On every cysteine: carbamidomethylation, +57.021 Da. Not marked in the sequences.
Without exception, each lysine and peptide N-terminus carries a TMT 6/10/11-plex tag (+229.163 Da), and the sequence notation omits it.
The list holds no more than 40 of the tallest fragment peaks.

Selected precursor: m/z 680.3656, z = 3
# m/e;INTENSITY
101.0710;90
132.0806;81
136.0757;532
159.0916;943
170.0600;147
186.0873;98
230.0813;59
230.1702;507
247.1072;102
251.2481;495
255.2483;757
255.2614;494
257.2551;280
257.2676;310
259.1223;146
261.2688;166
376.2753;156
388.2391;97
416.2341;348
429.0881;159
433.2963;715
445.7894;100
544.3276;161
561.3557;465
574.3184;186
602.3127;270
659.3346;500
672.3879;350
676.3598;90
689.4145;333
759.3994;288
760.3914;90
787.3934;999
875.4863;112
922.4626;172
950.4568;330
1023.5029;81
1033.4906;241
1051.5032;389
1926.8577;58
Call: GEWGQYTLWQQGK
Estimated probability: 0.99
Next best: none
Modified residues: only the fixed ones; Calculated mass: 2038.0678 Da; Error: +3.5 ppm; Matched intensity: 70%; Bonds covered: 11 of 12; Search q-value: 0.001; From protein: Un-named hu7910 (A0A3Q2CVJ3)
Explained peaks:
* 101.07 = immonium Q
* 136.08 = immonium Y
* 159.09 = immonium W
* 186.09 = int. GQ
* 230.17 = whole tag
* 376.28 = y1
* 388.24 = a2
* 416.23 = b2
* 433.30 = y2
* 544.33 = y3-NH3
* 561.36 = y3
* 574.32 = a3
* 602.31 = b3
* 659.33 = b4
* 672.39 = y4-NH3
* 689.41 = y4
* 759.40 = a5
* 787.39 = b5
* 875.49 = y5
* 922.46 = a6
* 950.46 = b6
* 1023.50 = a7
* 1033.49 = b7-H2O
* 1051.50 = b7

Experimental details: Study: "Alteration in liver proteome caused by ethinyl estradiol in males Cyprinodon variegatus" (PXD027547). The sample originates from Cyprinodon variegatus. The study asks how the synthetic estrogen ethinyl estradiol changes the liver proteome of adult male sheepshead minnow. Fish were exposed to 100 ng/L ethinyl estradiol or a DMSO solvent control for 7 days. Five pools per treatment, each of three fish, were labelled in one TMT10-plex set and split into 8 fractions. Conditions of this sample: run type: fraction series; material: liver; sex: male; TMT mix: 5 ethinyl estradiol 100 ng/L pools and 5 solvent control (DMSO) pools; time: 7 days exposure. Digestion was done with trypsin. Spectra were acquired on LTQ Orbitrap Elite.